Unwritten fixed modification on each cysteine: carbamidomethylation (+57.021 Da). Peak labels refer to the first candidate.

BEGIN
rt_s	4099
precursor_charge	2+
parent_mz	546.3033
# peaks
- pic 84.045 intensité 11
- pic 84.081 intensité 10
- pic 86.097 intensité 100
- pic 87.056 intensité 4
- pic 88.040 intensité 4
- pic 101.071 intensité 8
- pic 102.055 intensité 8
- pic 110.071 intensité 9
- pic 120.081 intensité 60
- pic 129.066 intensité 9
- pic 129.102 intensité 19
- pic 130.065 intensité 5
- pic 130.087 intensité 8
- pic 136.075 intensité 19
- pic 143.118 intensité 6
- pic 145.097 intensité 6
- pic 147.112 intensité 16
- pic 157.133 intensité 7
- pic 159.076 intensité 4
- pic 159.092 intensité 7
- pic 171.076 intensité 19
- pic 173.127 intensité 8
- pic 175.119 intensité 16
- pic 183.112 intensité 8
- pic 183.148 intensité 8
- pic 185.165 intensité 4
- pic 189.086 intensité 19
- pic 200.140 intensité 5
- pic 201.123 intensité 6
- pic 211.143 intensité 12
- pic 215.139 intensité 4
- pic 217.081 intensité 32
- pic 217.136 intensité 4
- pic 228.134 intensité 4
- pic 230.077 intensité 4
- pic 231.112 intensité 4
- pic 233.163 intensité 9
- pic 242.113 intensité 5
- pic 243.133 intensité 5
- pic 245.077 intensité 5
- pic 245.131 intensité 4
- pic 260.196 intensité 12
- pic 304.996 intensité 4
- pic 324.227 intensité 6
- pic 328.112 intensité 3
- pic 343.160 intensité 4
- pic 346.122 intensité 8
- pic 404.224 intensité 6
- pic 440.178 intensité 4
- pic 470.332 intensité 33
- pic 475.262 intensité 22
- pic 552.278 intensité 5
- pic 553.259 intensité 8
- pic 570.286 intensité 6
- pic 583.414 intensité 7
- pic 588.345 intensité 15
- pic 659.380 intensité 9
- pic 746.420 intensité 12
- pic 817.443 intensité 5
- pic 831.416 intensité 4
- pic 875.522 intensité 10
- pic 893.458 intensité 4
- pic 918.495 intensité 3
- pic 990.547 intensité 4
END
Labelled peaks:
* 84.045 = E-H2O immonium
* 84.081 = K-NH3 immonium
* 86.097 = L/I immonium
* 88.040 = D immonium
* 102.055 = E immonium
* 129.102 = y1-H2O
* 130.087 = y1-NH3
* 136.075 = Y immonium
* 147.112 = y1
* 189.086 = a2
* 217.081 = b2
* 260.196 = y2
* 324.227 = internal LPI
* 328.112 = b3-H2O
* 346.122 = b3
* 470.332 = y4
* 583.414 = y5
* 875.522 = y7
* 990.547 = y8
ID: TDEYLPILK
Confidence: 99%
Lower-ranked matches: none in contention
Elemental formula: C51H82N10O16 | Theoretical neutral mass: 1090.5910 Da | Precursor mass error: +0.9 ppm | Share of listed intensity explained: 47% | Backbone bonds with an ion: 7 of 8 | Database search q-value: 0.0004 | Precursor neutral mass: 1090.592 Da | Stretches of unproven order: P6-I7
Likely co-fragmented peptide: QVDNLFTASAIAQTR, charge 3, m/z 545.62; its peaks: y1 175.119, b2 228.134, b3 343.160, y3 404.224, y4 475.262, b5 570.286, y5 588.345, y6 659.380, y9 918.495

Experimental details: Proteins were cut into peptides with trypsin. Note that the data were acquired on Q Exactive HF-X with HCD fragmentation.